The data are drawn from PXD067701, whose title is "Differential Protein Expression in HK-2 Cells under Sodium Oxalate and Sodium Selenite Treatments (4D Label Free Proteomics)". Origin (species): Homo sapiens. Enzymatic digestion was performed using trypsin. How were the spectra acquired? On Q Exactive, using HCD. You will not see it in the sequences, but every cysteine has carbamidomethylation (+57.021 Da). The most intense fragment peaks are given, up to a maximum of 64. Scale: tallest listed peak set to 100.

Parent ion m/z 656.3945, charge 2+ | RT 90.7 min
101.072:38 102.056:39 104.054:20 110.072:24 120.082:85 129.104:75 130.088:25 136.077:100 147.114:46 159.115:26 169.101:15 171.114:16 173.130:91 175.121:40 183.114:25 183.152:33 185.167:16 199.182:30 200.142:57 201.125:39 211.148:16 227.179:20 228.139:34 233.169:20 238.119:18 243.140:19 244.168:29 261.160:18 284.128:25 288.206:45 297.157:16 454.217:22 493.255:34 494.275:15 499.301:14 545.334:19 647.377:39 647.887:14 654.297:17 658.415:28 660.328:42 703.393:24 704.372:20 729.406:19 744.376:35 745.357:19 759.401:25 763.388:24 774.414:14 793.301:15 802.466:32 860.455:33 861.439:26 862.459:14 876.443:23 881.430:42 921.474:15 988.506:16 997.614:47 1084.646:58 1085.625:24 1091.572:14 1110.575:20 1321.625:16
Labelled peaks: {"y1": 175.12, "y5": 545.33, "y6": 658.42, "y9": 997.61, "y9^2+": 499.30, "y10": 1084.65, "b2": 228.14, "b3-H2O": 297.16, "a1": 101.07, "a2": 200.14, "precursor-H2O^2+": 647.38, "precursor-NH3^2+": 647.89, "E immonium": 102.06}
ID: QVSPELLLASVR [40%]; or something unlisted [60%]